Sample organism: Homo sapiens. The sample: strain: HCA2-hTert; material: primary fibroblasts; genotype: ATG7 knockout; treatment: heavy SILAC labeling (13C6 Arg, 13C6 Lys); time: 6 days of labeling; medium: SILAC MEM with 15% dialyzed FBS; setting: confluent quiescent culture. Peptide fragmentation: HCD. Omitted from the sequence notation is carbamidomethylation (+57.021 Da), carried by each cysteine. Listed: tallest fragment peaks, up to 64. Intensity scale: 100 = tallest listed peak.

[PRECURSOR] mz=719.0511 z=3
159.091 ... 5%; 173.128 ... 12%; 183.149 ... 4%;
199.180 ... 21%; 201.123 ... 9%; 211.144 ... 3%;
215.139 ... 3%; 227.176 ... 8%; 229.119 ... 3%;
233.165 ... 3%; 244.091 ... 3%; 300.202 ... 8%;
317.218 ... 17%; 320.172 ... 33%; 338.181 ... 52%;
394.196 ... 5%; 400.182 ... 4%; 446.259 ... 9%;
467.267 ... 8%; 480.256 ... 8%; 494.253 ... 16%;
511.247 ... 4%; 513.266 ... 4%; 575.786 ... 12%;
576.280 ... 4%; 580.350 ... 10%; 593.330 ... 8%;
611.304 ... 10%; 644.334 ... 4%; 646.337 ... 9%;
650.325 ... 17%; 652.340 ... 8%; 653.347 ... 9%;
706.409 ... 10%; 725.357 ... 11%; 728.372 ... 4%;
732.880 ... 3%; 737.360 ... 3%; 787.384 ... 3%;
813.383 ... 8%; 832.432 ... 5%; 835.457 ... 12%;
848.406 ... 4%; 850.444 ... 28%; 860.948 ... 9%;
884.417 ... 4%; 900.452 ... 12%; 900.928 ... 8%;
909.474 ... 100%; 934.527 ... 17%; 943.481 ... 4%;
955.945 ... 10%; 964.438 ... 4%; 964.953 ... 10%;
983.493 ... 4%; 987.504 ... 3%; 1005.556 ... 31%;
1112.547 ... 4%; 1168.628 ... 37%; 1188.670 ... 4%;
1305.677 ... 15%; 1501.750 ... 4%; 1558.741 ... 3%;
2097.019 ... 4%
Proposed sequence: SLHPGSSALHYAVELFEGLK
Posterior probability: 99%
Other possibilities: n/a
Elemental formula: C99H151N25O29
Mass error: +9.5 ppm
Share of listed intensity explained: 71%
Bond coverage: 14 of 19
From protein: Branched-chain-amino-acid aminotransferase, cytosolic (BCAT1, P54687)
Organism: Homo sapiens
Order not fixed by the main ion series: S1-L2, S6-A8, G18-K20
Assignments: 173.128: a2 | 201.123: b2 | 229.119: internal-VE | 317.218: y3 | 320.172: b3-H2O | 338.181: b3 | 400.182: internal-PGSSA | 446.259: y4 | 494.253: b10 2+ | 513.266: internal-PGSSAL | 575.786: b11 2+ | 593.330: y5 | 611.304: b12 2+ | 644.334: y11-H2O 2+ | 652.340: y18 3+ | 653.347: y11 2+ | 706.409: y6 | 725.357: b14 2+ | 737.360: b8 | 832.432: y15 2+ | 835.457: y7 | 850.444: b9 | 860.948: y16 2+ | 900.452: y17-H2O 2+ | 909.474: y17 2+ | 934.527: y8 | 987.504: b10 | 1005.556: y9 | 1168.628: y10 | 1305.677: y11